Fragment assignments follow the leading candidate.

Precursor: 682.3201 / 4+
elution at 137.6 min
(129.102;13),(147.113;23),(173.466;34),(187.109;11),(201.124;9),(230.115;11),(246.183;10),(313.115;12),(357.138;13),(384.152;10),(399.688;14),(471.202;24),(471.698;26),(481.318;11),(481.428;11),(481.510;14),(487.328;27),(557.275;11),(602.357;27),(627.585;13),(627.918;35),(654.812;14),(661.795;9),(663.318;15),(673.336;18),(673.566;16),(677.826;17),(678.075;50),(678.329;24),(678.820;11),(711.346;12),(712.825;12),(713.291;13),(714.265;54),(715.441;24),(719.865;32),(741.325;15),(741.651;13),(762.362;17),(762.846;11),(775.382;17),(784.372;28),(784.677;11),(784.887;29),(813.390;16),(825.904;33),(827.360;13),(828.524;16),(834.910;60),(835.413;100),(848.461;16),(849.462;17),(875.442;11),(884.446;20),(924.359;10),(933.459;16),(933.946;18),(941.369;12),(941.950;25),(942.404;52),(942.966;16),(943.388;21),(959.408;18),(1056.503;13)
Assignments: 147.113 (y1) | 246.183 (y2) | 487.328 (y4) | 602.357 (y5) | 715.441 (y6) | 828.524 (y7) | 663.318 (y11^2+) | 719.865 (y12^2+) | 834.910 (y14^2+) | 884.446 (y15^2+) | 941.950 (y16^2+) | 959.408 (b8) | 129.102 (y1-18) | 654.812 (y11-17^2+) | 711.346 (y12-17^2+) | 775.382 (y13-18^2+) | 825.904 (y14-18^2+) | 875.442 (y15-18^2+) | 714.265 (b6-17) | 357.138 (b6-18^2+) | 471.202 (b8-18^2+) | 941.369 (b16-17^2+) | 230.115 (a2) | 677.826 (p-18^4+) | 678.075 (p-17^4+) | 201.124 (int. VT) | 678.329 (p-17^4+ isotope) | 835.413 (y14^2+ isotope)
Candidate: QEDKDDLDVTELTNEDLLDQLVK and a calcium ion in place of two protons (+37.947 Da), position not fixed by the fragments
ID confidence: probable
Other possibilities: none close
Protein match: Lamina-associated polypeptide 2, isoform alpha (TMPO, P42166) | Position in protein: 104-126

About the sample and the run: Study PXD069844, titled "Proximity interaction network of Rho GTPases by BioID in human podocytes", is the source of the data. Taxonomy: Homo sapiens. Proteins were proteolysed with trypsin. What were the spectra measured on? Orbitrap Fusion.